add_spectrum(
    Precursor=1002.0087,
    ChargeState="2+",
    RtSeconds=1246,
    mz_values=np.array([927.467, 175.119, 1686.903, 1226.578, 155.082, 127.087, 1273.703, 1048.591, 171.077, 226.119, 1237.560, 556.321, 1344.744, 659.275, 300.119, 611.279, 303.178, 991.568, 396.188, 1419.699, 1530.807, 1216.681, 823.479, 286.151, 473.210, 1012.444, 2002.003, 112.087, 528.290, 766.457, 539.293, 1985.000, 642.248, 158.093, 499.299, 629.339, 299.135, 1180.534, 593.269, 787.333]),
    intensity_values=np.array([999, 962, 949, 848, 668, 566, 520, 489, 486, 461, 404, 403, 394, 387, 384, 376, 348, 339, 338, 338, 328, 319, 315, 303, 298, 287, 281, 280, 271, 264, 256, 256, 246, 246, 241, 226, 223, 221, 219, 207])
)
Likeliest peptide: [+57.0215]-SGDRGEAGPAGPAGPIGPVGAR, 75%
What each peak is:
mz,ion
175.12,y1
303.18,y3
499.30,y5
556.32,y6
766.46,y8
823.48,y9
991.57,y11
1048.59,y12
1216.68,y14
1273.70,y15
1344.74,y16
1530.81,y18
1686.90,y19
473.21,b4
659.28,b6
787.33,b8
1012.44,b11
1180.53,b13
1237.56,b14
158.09,y1-NH3
286.15,y3-NH3
539.29,y6-NH3
642.25,b6-NH3
127.09,internal GP-CO
155.08,internal GP
226.12,internal AGP
112.09,Imm-R-NH3

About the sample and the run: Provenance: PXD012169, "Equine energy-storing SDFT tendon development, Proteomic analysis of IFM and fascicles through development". Biological source: Equus caballus. Conditions of this sample: material: superficial digital flexor tendon fascicles; time: 0 days (not weight-bearing). The proteins underwent trypsin digestion. The mass spectrometer was Q Exactive.